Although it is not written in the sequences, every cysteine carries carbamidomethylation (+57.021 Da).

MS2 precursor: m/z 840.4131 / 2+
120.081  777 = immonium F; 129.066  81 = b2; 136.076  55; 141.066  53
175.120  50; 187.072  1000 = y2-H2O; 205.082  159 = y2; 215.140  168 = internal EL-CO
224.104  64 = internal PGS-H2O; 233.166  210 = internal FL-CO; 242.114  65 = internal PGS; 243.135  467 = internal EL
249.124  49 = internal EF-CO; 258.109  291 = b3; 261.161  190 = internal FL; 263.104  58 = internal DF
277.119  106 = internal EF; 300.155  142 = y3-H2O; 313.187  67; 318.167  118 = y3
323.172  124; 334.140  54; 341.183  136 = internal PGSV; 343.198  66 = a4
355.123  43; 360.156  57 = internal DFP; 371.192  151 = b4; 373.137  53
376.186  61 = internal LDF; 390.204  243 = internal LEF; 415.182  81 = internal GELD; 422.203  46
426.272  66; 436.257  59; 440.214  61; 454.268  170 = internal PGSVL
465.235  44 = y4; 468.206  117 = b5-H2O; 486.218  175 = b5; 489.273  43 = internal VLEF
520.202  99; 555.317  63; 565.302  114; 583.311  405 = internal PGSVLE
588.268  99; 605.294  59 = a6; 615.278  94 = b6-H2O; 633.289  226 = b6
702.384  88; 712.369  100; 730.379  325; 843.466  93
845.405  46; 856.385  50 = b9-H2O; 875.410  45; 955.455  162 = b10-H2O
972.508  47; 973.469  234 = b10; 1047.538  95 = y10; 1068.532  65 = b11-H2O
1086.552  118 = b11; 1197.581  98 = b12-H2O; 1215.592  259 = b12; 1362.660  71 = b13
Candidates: {"AGELDFPGSVLEFLEG": "99%"}
Modified residues: none; Matched intensity: 80%; From protein: Pyruvate carboxylase (SMACR_05967, A0A8S8ZUM7); Cleavage: one end was not made by the enzyme; Residues the ladder does not order: A1-G2, P7-V10, E15-G16

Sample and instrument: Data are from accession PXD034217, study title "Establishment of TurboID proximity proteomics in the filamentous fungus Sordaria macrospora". Source species: Sordaria macrospora. Sample conditions: material: mycelium; medium: Sordaria Westergaard's medium with 50 nM biotin and 40 mg/L arginine; time: 4 days growth; treatment: biotin boost 10 µM, 30 min; extract: biotin affinity purification (Strep-Tactin). Digest: trypsin. Recorded on Q Exactive HF. Fragment m/z values are singly charged equivalents where a charge could be assigned, and as recorded otherwise.